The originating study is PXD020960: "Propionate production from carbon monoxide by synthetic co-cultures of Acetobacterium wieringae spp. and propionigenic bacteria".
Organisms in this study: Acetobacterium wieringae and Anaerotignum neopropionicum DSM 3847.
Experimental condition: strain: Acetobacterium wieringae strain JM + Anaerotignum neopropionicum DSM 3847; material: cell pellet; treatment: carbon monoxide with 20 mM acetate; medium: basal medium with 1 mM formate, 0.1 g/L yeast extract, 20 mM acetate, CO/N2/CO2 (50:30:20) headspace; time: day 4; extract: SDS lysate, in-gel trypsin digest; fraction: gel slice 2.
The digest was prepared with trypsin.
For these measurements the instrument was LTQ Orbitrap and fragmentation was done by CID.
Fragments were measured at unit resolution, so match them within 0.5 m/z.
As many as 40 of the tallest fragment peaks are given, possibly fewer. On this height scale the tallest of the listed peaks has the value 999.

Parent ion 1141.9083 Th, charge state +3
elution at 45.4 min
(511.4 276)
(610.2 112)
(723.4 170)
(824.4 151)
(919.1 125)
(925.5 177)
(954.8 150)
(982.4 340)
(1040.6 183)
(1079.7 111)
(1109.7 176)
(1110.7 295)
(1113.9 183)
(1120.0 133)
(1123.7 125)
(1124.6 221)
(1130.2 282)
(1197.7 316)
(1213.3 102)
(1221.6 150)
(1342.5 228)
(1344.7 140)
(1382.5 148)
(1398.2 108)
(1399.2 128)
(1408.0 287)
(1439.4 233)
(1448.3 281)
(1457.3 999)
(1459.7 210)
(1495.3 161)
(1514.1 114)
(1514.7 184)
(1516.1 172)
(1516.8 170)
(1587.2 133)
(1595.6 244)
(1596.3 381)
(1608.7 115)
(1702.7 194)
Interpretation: GLKDYYTAQGADVILLDAGDFSQGTTLVNYSK
Assignment confidence: 0.99
Competing matches: none
Matched intensity: 70% | Backbone bonds with an ion: 17 of 31 | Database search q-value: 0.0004 | From protein: Trifunctional nucleotide phosphoesterase protein YfkN (yfkN, A0A136WB94) | Precursor neutral mass: 3422.703 Da | Stretches of unproven order: G1-V13, S31-K32
Peak identities:
- y4, 511.4
- y5, 610.2
- y6, 723.4
- y7, 824.4
- y8, 925.5
- y9, 982.4
- y10, 1110.7
- y11, 1197.7
- y12, 1344.7
- y13, 1459.7
- y14, 1516.8
- y16, 1702.7
- b13, 1382.5
- b15, 1608.7
- b17 2+, 919.1
- b18 2+, 954.8
- b21 2+, 1113.9
- b23 2+, 1221.6
- b27 2+, 1408.0
- b28 2+, 1457.3
- b29 2+, 1514.7
- b30 2+, 1596.3
- b28-H2O 2+, 1448.3
- b20 2+ or b9, 1040.6
- b27-NH3 2+ or b27-H2O 2+, 1399.2